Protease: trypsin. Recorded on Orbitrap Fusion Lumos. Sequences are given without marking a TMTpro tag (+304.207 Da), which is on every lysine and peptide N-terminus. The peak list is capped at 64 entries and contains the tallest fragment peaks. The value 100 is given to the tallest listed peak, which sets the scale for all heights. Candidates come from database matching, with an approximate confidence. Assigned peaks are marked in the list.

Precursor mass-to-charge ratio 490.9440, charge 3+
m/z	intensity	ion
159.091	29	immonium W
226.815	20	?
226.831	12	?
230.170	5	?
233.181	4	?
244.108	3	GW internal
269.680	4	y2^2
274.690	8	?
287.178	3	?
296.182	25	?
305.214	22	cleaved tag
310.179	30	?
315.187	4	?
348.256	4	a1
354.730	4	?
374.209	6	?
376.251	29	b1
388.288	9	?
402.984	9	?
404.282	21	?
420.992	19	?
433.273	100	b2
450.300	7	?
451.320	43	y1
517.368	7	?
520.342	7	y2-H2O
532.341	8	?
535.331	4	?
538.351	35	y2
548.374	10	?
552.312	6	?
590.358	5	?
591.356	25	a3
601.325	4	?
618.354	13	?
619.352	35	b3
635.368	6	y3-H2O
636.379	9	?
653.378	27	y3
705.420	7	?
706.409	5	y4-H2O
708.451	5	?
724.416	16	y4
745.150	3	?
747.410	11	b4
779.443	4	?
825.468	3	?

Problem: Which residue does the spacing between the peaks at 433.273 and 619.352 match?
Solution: The residue mass of tryptophan (W) is 186.079, which matches the gap of 186.079.

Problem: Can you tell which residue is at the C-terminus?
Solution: Lysine, K.

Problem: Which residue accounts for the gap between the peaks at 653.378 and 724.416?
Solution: It works out to 71.038, which fits alanine (A) (residue mass 71.037).

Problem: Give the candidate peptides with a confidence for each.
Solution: AGWQADSK
Confidence: 0.99
Alternative assignments: none in contention

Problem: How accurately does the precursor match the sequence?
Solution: Taking 490.9447 as the calculated m/z, the error equals -1.5 ppm.

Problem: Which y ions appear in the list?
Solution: y1, y2, y3 and y4.